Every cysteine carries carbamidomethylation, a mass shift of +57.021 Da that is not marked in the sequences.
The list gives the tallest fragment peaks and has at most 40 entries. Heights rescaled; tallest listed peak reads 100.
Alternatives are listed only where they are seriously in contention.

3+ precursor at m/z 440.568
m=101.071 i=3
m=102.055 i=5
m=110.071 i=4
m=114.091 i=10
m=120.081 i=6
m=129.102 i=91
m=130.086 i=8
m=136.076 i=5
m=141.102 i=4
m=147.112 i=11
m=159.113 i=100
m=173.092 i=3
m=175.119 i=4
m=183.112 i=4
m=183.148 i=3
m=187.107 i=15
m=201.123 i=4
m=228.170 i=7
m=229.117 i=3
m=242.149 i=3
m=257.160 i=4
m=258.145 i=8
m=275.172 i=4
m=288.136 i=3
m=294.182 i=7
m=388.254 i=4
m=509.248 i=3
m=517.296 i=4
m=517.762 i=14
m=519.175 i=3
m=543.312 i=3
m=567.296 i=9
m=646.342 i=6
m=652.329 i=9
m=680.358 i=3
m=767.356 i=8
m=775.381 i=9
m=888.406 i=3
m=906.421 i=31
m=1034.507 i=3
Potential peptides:
1. SVVKMEEELQK - 0.99
Calculated mass: 1318.6803 Da | Bond coverage: 9 of 10 | Protein: Testis-specific gene 10 protein (TSGA10, Q9BZW7) | Protein positions: 486-496 | Order not fixed by the main ion series: S1-V2
Matched peaks: 147.112 (y1), 275.172 (y2), 388.254 (y3), 517.296 (y4), 646.342 (y5), 775.381 (y6), 906.421 (y7), 1034.507 (y8), 517.762 (y8^2), 567.296 (y9^2), 187.107 (b2), 129.102 (y1-18), 130.086 (y1-17), 257.160 (y2-18), 258.145 (y2-17), 888.406 (y7-18), 509.248 (y8-17^2), 159.113 (a2), 228.170 (internal VK), 242.149 (internal LQ), 519.175 (internal MEEE), 101.071 (immonium Q), 102.055 (immonium E)

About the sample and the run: Sample source (organism): Homo sapiens. Experimental condition: material: ejaculated spermatozoa. Digested with trypsin. Precursor fragmentation: HCD.